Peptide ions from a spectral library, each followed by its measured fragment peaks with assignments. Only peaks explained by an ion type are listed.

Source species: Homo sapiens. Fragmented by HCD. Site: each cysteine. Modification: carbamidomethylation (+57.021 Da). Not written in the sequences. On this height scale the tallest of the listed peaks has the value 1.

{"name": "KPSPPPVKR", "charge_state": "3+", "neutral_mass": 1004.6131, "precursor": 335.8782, "peak_list": [[157.097,0.28,"b3^2"],[175.119,0.26,"y1"],[209.129,0.07,"b2-17"],[226.155,0.08,"b2"],[303.214,0.08,"y2"],[347.223,0.32,"y6^2"],[402.282,0.22,"y3"],[410.239,0.40,"b4"],[439.267,0.08,"y8^2"],[499.334,1.00,"y4"],[596.388,0.39,"y5"],[693.439,0.48,"y6"],[780.477,0.08,"y7"]]}
Reliability: 99%

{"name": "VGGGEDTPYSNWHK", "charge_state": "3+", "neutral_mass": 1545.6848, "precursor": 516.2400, "peak_list": [[110.072,0.05,"imm(H)"],[115.050,0.05,"internal-GG"],[129.103,0.16,"a2"],[130.087,0.06,"y1-17"],[136.076,0.08,"imm(Y)"],[147.113,0.12,"y1"],[157.098,0.18,"b2"],[172.072,0.04,"internal-GGG"],[187.072,0.17,"internal-GE"],[217.083,0.08,"internal-DT"],[244.094,0.08,"internal-GGE"],[245.078,0.06,"internal-ED"],[266.161,0.05,"y2-18"],[284.172,0.16,"y2"],[301.114,0.09,"internal-GGGE"],[302.099,0.11,"internal-GED"],[359.121,0.08,"internal-GGED"],[466.227,0.30,"y7^2"],[470.253,0.08,"y3"],[574.266,0.05,"y9^2"],[584.297,0.08,"y4"],[598.248,0.05,"b7-18"],[648.277,0.05,"internal-PYSNW"],[667.297,0.05,"y11^2"],[671.329,0.23,"y5"],[686.800,0.05,"y12-18^2"],[695.811,0.08,"y12^2"],[715.311,0.11,"y13-18^2"],[715.816,0.12,"y13-18^2 isotope"],[724.317,0.25,"y13^2"],[724.817,0.27,"y13^2 isotope"],[785.338,0.07,"internal-PYSNWH"],[834.387,0.20,"y6"],[913.435,0.08,"y7-18"],[914.430,0.11,"y7-17"],[931.445,1.00,"y7"],[1032.489,0.13,"y8"],[1147.527,0.10,"y9"]]}
Reliability: 99%